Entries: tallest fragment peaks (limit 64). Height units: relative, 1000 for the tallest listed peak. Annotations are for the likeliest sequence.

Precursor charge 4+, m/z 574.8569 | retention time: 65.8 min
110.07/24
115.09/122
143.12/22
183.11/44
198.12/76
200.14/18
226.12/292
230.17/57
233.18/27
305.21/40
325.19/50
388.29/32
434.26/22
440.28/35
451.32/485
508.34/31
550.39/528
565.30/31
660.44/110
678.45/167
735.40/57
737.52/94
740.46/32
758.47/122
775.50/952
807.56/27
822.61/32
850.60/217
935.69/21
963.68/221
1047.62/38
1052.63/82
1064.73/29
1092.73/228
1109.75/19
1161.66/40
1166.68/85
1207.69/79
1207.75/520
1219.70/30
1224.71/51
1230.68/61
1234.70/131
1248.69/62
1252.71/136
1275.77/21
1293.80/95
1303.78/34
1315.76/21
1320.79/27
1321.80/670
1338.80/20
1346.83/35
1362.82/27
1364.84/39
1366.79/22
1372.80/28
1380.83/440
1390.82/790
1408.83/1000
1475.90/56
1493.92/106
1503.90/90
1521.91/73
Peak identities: 1408.83 = b7 | 775.50 = y4 | 1390.82 = b7-H2O | 1321.80 = b6 | 550.39 = y2 | 1207.75 = b5 | 451.32 = y1 | 1380.83 = a7 | 226.12 = internal-PQ | 1092.73 = b4 | 963.68 = b3 | 850.60 = b2 | 678.45 = y3 | 758.47 = y4-NH3 | 660.44 = y3-H2O | 1493.92 = a8 | 1293.80 = a6 | 737.52 = b1 | 1503.90 = b8-H2O | 198.12 = internal-PQ-CO | 1521.91 = b8 | 325.19 = internal-PQV | 305.21 = tag ion | 1303.78 = b6-H2O | 822.61 = a2 | 1064.73 = a4 | 935.69 = a3
What it could be: {"[+304.2071]-K[+304.2071]ILEDNSIPQVK[+304.2071]": "high"}
Mods: a TMTpro tag on the N-terminus, a TMTpro tag on K1 and a TMTpro tag on K12
Molecular formula: C85[13C]21H181N19[15N]6O29
Calculated mass: 2295.3984 Da
Protein match: Pyruvate dehydrogenase E1 component subunit beta, mitochondrial (Pdhb, P49432)
Measured neutral mass: 2295.398 Da
Specificity: one end was not made by the enzyme
Residues whose order the peaks leave open: none

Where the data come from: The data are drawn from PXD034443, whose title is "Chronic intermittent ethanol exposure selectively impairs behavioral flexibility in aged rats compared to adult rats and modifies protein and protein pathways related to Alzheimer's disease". The sample was prepared from Rattus norvegicus. Digestion enzyme: trypsin. Source instrument: Q Exactive HF.